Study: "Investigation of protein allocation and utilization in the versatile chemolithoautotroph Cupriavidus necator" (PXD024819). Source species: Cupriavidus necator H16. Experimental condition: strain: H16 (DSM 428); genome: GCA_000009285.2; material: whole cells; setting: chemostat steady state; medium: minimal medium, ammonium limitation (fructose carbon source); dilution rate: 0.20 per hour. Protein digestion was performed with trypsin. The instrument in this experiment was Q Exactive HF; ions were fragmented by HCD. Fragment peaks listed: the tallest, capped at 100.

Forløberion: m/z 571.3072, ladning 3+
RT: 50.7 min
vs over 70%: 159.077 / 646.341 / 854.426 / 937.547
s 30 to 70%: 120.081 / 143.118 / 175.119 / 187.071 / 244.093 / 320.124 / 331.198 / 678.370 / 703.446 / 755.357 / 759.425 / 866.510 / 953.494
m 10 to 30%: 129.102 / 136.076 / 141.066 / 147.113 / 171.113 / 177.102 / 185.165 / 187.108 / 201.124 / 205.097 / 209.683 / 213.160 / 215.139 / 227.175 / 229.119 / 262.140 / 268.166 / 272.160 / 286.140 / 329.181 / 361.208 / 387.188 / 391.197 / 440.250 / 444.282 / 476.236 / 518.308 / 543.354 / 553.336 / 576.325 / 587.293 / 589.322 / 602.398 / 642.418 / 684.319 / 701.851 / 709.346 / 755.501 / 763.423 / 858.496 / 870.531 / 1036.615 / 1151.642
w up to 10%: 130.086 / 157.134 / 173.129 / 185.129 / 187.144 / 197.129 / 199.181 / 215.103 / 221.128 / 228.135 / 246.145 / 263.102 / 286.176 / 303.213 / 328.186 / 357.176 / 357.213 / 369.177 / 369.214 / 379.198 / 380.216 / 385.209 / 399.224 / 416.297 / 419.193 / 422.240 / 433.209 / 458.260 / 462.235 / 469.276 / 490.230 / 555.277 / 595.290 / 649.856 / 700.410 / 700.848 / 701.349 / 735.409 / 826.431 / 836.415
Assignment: DAGLGFDVAYTSVLKR (near certain)
PTMs: none; Chemical formula: C77H122N20O24; Theoretical neutral mass: 1710.8941 Da; Intensity explained: 39%; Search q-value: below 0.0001; Taxon: Cupriavidus necator; Residues whose order the peaks leave open: D1-A2, S12-V13
Peak labels: {"y1": 175.12, "y2": 303.21, "y3": 416.30, "y5": 602.40, "y6": 703.45, "y7": 866.51, "y8": 937.55, "y8++": 469.28, "y9": 1036.62, "y10": 1151.64, "y10++": 576.33, "y11++": 649.86, "y12++": 678.37, "y14++": 763.42, "b2": 187.07, "b3": 244.09, "b4": 357.18, "a2": 159.08, "a4": 329.18, "int GLG": 228.14, "int DVA": 286.14, "int GFD": 320.12, "int GFDV": 419.19, "int LGFD": 433.21, "imm F": 120.08, "imm Y": 136.08}